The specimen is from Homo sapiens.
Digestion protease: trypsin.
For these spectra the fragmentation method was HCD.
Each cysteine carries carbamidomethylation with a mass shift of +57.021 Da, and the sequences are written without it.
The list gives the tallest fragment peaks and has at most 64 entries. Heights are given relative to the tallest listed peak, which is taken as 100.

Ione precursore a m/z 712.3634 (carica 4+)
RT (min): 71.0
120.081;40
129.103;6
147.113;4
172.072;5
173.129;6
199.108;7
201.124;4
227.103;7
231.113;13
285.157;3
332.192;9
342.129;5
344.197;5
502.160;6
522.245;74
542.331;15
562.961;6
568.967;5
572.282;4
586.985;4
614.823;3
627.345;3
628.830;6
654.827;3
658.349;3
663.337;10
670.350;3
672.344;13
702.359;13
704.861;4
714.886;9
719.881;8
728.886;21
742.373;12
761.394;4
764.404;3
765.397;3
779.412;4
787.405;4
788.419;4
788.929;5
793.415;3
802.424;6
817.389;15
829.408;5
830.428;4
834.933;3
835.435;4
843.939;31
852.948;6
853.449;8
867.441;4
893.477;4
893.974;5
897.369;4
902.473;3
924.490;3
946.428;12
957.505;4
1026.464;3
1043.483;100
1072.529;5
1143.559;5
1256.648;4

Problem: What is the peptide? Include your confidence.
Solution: VLREEDSKDALSLFTVPEDCPIGQK
Probability correct: 0.99
Other contenders: none close

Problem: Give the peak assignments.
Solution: y1 147.11 | y3 332.19 | y5 542.33 | y6 702.36 | y7 817.39 | y8 946.43 | y9 1043.48 | y9^2+ 522.25 | b5 627.35 | b6 742.37 | b7 829.41 | b8 957.51 | b9 1072.53 | b10 1143.56 | b10^2+ 572.28 | b11 1256.65 | b11^2+ 628.83 | b12^2+ 672.34 | b13^2+ 728.89 | b14^2+ 802.42 | b15^2+ 852.95 | b15^3+ 568.97 | b16^2+ 902.47 | y1-H2O 129.10 | y9-NH3 1026.46 | b12-H2O^2+ 663.34 | b13-H2O^2+ 719.88 | b14-H2O^2+ 793.42 | b15-H2O^2+ 843.94 | b16-H2O^2+ 893.48 | b16-NH3^2+ 893.97 | int. LS-CO 173.13 | int. PE-CO 199.11 | int. LS 201.12 | int. PE 227.10 | int. PED 342.13 | int. PEDC 502.16 | imm. F 120.08 | b15^2+ isotope 853.45

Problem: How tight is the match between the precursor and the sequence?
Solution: Theoretical m/z = 712.3615, thus error = +2.7 ppm.

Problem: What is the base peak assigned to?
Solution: The signal at m/z 1043.483 corresponds to y9, namely the last 9 residues (PEDCPIGQK), charge 1+.

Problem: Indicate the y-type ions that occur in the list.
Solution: y1, y3, y5, y6, y7, y8 and y9.

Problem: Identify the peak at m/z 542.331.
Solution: The signal at m/z 542.331 is annotated y5: the last 5 residues (PIGQK), charge 1+.